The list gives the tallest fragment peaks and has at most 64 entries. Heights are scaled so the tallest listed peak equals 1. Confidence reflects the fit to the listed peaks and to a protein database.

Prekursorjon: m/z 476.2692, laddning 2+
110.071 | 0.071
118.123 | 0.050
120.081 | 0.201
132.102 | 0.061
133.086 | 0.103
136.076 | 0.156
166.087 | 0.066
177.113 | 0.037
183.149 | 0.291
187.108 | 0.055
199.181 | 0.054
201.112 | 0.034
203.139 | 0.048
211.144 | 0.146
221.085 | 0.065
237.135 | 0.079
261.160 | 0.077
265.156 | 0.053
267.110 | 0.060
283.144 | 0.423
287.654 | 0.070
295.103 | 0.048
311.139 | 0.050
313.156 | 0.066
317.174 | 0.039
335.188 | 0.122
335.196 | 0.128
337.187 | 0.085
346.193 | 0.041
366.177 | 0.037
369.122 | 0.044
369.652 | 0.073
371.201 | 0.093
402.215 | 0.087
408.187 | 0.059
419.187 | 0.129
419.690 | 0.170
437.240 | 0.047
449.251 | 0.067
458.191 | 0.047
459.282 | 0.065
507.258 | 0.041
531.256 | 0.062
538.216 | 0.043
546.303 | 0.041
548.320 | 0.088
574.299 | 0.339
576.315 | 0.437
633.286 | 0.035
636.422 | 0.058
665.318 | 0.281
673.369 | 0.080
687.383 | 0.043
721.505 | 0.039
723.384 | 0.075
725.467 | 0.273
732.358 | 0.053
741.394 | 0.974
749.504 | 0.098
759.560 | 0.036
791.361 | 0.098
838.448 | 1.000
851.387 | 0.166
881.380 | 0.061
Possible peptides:
  LPPLEHVF: 99%
Mods: none
Calculated mass: 950.5226 Da
Explained intensity: 54%
Backbone bonds with an ion: 6 of 7
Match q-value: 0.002
Ion assignments: H immonium at 110.071, F immonium at 120.081, y1 at 166.087, a2 at 183.149, b2 at 211.144, internal HV at 237.135, y2 at 265.156, internal EH at 267.110, b6-18(2+) at 335.188, internal EHV at 366.177, y6(2+) at 371.201, y3 at 402.215, internal PPLE at 437.240, y4 at 531.256, internal PPLEH at 574.299, internal PLEHV at 576.315, internal PPLEHV at 673.369, b6 at 687.383, y6-18 at 723.384, y6 at 741.394, y7 at 838.448

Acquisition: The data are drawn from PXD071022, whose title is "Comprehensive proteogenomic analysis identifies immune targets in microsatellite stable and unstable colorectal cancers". The sample derives from Homo sapiens. Sample conditions: material: primary tumor tissue (rectum); clinical group: rectum adenocarcinoma; extract: HLA class I peptides (W6/32 immunoprecipitation). Enzyme field: none; sample not digested. The experiment used Orbitrap Ascend as its mass spectrometer.